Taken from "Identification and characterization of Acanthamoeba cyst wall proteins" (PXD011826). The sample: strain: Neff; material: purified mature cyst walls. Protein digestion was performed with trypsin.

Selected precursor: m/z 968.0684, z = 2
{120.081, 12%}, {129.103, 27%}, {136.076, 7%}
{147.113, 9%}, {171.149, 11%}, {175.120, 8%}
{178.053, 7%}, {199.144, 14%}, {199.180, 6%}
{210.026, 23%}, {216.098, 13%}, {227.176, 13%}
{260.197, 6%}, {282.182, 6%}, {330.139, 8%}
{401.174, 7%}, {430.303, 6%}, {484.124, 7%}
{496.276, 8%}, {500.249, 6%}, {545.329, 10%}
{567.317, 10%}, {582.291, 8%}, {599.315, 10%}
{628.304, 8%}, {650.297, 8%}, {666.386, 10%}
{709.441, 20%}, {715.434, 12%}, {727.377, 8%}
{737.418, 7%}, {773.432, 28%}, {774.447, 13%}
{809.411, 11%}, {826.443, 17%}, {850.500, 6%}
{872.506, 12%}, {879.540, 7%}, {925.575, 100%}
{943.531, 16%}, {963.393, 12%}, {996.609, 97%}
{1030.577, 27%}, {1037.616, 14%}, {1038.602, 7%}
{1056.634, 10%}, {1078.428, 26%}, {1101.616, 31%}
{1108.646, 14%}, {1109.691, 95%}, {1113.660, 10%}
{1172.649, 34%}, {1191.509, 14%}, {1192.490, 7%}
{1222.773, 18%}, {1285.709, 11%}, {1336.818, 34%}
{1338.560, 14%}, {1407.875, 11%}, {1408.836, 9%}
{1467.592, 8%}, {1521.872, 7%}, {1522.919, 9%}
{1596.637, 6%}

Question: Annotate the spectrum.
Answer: 147.113 = y1 +K, 260.197 = y2 +L, 430.303 = y4 +AV, 545.329 = y5 +D, 715.434 = y7 +AV, 925.575 = y9 +PI, 996.609 = y10 +A, 1109.691 = y11 +L, 1222.773 = y12 +L, 1336.818 = y13 +N, 199.144 = b2 +VV, 599.315 = b6, 826.443 = b8 +NL, 129.103 = y1-H2O, 582.291 = b6-NH3, 809.411 = b8-NH3, 171.149 = a2, 199.180 = LL-CO internal, 216.098 = SQ internal, 227.176 = LL internal, 282.182 = LAP internal, 330.139 = SQN internal, 496.276 = PIAVD internal, 567.317 = PIAVDA internal

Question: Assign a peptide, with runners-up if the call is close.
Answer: VVSQNANLLAPIAVDAVLK
Probability correct: 0.99